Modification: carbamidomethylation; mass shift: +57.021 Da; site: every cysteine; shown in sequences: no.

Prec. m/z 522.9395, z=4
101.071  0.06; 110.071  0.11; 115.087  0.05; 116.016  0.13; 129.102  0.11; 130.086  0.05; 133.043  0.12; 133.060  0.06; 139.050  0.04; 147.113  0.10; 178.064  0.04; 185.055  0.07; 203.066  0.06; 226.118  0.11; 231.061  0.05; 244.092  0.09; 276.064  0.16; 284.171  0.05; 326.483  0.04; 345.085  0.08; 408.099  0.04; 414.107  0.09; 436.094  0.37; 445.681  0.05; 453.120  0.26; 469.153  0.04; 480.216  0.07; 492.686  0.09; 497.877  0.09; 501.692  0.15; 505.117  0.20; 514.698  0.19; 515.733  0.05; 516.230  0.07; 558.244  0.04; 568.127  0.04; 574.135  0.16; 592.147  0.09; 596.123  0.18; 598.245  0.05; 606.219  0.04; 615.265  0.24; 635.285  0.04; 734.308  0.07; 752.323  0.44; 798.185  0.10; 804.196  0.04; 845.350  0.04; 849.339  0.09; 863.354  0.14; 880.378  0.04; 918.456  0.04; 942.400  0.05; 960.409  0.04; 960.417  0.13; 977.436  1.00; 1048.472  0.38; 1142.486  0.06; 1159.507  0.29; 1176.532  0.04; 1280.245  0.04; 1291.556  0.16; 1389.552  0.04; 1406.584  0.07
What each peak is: imm(Q) = 101.071 | imm(H) = 110.071 | y1-H2O+ = 129.102 | y1-NH3+ = 130.086 | a1+ = 133.043 | y1+ = 147.113 | internal-SD-H2O = 185.055 | internal-SD = 203.066 | internal-PQ = 226.118 | internal-DD = 231.061 | internal-DQ = 244.092 | b2+ = 276.064 | y2+ = 284.171 | y8+++ = 326.483 | a3+ = 408.099 | b3+ = 436.094 | y9-NH3++ = 516.230 | y4+ = 558.244 | a4+ = 568.127 | b4+ = 596.123 | y5-NH3+ = 598.245 | y5+ = 615.265 | y6+ = 752.323 | b6+ = 798.185 | y7-NH3+ = 863.354 | y7+ = 880.378 | y8-NH3+ = 960.409 | y8+ = 977.436 | y9+ = 1048.472 | y10-NH3+ = 1159.507 | y10+ = 1176.532 | y11+ = 1291.556 | y12-NH3+ = 1389.552 | y12+ = 1406.584
Leading candidate: CDCCSDDQAPQHGCNHK
Certainty: 99%
Chemical formula: C77H117N29O32S4
Calculated monoisotopic mass: 2087.7302 Da
Precursor mass error: -0.6 ppm
Bonds covered: 14 of 16
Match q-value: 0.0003
Order not fixed by the main ion series: C1-D2, C14-N15

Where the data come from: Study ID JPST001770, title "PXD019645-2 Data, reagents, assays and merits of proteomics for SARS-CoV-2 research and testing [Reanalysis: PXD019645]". Digest: trypsin. Run on Orbitrap Fusion Lumos.